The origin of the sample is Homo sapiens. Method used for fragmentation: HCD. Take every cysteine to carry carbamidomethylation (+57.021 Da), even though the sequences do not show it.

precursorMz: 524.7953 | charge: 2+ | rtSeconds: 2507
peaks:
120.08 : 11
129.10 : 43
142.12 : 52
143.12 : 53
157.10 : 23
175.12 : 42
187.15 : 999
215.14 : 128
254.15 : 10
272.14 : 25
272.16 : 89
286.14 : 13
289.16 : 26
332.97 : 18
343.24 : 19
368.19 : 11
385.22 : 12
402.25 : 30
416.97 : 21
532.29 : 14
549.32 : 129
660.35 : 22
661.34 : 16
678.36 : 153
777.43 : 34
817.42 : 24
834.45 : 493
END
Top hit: TIGVEFLNR
Estimated probability: 99%
Modifications: none
Elemental formula: C47H77N13O14
Taxon: Homo sapiens
Neutral mass: 1047.576 Da
Order not fixed by the main ion series: T1-I2
Peak annotations: 120.08 = imm. F | 129.10 = internal-GV-CO | 157.10 = internal-GV | 175.12 = y1 | 187.15 = a2 | 215.14 = b2 | 254.15 = b3-H2O | 272.14 = y2-NH3 | 272.16 = b3 | 286.14 = internal-GVE | 289.16 = y2 | 385.22 = y3-NH3 | 402.25 = y3 | 532.29 = y4-NH3 | 549.32 = y4 | 660.35 = y5-H2O | 678.36 = y5 | 777.43 = y6 | 817.42 = y7-NH3 | 834.45 = y7